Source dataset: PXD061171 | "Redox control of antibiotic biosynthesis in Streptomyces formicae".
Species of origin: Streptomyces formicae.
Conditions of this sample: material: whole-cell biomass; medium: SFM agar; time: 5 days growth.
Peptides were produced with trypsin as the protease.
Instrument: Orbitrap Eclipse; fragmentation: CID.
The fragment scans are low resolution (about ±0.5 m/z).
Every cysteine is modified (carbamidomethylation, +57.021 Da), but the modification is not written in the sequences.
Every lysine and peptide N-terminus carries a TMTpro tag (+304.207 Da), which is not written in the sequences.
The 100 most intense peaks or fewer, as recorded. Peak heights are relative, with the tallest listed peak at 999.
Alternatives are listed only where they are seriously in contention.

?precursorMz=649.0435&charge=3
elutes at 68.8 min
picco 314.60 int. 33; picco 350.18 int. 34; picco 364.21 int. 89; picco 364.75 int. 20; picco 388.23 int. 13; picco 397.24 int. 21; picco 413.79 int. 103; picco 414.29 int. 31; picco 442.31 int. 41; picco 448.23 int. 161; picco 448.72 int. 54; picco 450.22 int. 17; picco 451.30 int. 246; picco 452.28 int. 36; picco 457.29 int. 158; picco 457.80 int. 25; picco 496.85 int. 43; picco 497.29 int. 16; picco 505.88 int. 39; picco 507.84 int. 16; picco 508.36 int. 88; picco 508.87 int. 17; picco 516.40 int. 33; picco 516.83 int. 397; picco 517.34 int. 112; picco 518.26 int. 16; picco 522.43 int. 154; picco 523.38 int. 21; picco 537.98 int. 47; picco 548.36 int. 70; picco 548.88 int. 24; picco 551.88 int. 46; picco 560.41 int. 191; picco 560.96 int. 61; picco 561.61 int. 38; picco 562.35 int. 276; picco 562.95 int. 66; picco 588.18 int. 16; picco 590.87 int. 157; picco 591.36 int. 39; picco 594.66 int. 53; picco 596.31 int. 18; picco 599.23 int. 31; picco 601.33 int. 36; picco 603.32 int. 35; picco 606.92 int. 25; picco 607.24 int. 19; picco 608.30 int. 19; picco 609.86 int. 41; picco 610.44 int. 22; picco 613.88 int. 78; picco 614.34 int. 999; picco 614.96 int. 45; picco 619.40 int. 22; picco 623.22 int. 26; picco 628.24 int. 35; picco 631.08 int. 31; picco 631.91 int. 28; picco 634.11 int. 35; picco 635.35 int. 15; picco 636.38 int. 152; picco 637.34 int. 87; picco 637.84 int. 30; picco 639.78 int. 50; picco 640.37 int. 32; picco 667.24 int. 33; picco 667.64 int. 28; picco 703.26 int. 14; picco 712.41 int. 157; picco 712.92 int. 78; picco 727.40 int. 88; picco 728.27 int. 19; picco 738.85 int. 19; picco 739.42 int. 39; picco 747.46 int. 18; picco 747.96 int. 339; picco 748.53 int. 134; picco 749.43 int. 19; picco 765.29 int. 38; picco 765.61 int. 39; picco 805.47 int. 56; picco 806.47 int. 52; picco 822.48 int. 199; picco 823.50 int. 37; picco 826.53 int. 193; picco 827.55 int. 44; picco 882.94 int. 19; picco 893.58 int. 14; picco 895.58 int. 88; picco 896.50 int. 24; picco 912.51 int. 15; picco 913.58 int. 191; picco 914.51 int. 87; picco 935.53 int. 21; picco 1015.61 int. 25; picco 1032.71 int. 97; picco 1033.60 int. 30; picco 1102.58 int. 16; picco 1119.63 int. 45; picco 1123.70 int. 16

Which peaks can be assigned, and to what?
451.30 (y1 +K); 522.43 (y2 +A); 636.38 (y3 +N); 765.61 (y4 +E); 822.48 (y5 +G); 935.53 (y6 +I); 1032.71 (y7 +P); 516.83 (y7(2+)); 1119.63 (y8 +S); 560.41 (y8(2+)); 609.86 (y9(2+) +V); 442.31 (b1 +H); 727.40 (b3 +WV); 364.21 (b3(2+)); 826.53 (b4 +V); 413.79 (b4(2+)); 913.58 (b5 +S); 457.29 (b5(2+)); 505.88 (b6(2+) +P); 1123.70 (b7 +I); 562.35 (b7(2+)); 590.87 (b8(2+) +G); 712.41 (b10(2+) +EN); 747.96 (b11(2+) +A); 619.40 (y3-NH3); 805.47 (y5-NH3); 895.58 (b5-H2O); 452.28 (y1 13C); 523.38 (y2 13C); 728.27 (b3 13C); 823.50 (y5 13C); 827.55 (b4 13C); 896.50 (b5-H2O 13C); 914.51 (b5 13C); 1033.60 (y7 13C)

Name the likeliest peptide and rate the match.
HWVVSPIGENAK (prob. 99%)